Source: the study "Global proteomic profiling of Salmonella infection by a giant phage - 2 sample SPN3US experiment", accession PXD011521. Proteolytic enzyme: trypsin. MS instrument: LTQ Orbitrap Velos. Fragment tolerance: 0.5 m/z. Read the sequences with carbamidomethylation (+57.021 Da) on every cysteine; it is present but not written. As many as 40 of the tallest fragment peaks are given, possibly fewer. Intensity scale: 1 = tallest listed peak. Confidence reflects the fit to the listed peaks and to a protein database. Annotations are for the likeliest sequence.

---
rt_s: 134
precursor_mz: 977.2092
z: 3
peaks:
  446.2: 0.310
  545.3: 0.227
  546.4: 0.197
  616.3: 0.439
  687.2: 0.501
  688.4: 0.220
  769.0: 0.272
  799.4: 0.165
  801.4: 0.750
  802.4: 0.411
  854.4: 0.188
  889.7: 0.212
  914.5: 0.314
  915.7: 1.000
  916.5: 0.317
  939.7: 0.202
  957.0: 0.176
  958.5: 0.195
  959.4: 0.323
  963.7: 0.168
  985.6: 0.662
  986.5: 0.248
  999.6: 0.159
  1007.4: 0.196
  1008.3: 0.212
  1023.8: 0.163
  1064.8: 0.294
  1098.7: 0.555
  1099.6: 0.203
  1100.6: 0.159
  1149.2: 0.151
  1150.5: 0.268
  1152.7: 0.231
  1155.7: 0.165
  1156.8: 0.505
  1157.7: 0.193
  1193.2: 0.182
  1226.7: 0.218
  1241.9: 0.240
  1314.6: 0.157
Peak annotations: y4 446.2; y5 545.3; y6 616.3; y15-H2O++ 769.0; y8 801.4; y8 iso1 802.4; y9 914.5; y10 985.6; y10 iso1 986.5; b19-H2O++ 999.6; y11 1098.7; y11 iso1 1099.6; b23++ 1193.2
Peptide call: ISEITAVINSISFQTNILALNAAVEAAR, fairly confident
Mods: none | Elemental formula: C129H217N35O42 | Error: +4.7 ppm | Share of listed intensity explained: 40% | Measured neutral mass: 2928.606 Da | Order not fixed by the main ion series: I1-I17, N21-A22, E25-R28